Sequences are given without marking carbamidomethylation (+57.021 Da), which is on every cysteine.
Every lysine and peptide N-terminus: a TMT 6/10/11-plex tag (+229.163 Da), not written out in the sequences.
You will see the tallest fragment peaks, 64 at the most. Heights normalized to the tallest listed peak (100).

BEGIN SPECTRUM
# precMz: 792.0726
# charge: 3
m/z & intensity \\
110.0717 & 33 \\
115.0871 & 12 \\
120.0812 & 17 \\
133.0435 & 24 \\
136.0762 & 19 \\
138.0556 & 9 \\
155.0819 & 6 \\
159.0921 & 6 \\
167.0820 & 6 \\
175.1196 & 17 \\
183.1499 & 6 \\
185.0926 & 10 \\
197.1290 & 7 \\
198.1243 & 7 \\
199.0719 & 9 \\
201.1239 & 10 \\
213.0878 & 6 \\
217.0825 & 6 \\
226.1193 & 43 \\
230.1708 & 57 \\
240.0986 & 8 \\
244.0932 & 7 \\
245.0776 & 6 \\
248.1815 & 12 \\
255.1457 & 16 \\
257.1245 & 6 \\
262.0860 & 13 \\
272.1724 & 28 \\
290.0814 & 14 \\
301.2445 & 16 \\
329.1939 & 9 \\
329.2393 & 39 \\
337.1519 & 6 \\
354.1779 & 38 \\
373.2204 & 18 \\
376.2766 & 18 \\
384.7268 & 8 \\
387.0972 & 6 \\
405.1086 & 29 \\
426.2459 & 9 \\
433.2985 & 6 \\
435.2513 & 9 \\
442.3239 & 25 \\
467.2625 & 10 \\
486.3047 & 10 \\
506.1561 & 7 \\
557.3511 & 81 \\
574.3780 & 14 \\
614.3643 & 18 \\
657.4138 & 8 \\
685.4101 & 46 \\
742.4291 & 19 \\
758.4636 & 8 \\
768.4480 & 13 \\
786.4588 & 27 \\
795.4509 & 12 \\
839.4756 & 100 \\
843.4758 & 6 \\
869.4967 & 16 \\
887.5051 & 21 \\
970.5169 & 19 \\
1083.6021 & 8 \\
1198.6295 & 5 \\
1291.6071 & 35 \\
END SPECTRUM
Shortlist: {"VIN(deam)QTTCEDLMPQQITPR": "98%"}
Calculated mass: 2373.1871 Da | Precursor error: +3.7 ppm | Matched intensity: 76% | Bond coverage: 16 of 17 | Species: Mus musculus | Order not fixed by the main ion series: C7-E8
Fragment annotation: y1 = 175.1196, y2 = 272.1724, y3 = 373.2204, y4 = 486.3047, y5 = 614.3643, y6 = 742.4291, y7 = 839.4756, y8 = 970.5169, y9 = 1083.6021, y10 = 1198.6295, b1 = 329.2393, b2 = 442.3239, b3 = 557.3511, b4 = 685.4101, b5 = 786.4588, b6 = 887.5051, b9 = 1291.6071, y2-NH3 = 255.1457, b5-H2O = 768.4480, b6-H2O = 869.4967, a1 = 301.2445, a4 = 657.4138, a5 = 758.4636, internal-PQ-CO = 198.1243, internal-ED-CO = 217.0825, internal-PQ = 226.1193, internal-N(deam)Q = 244.0932, internal-ED = 245.0776, internal-QQ = 257.1245, internal-TC = 262.0860, internal-CE = 290.0814, internal-PQQ = 354.1779, internal-CED-H2O = 387.0972, internal-CED = 405.1086, internal-PQQI = 467.2625, internal-TCED = 506.1561, C(cam) immonium = 133.0435, cleaved tag = 230.1708

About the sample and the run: The sample was obtained from Mus musculus. Experimental condition: strain: C57BL/6J; material: pancreatic islets.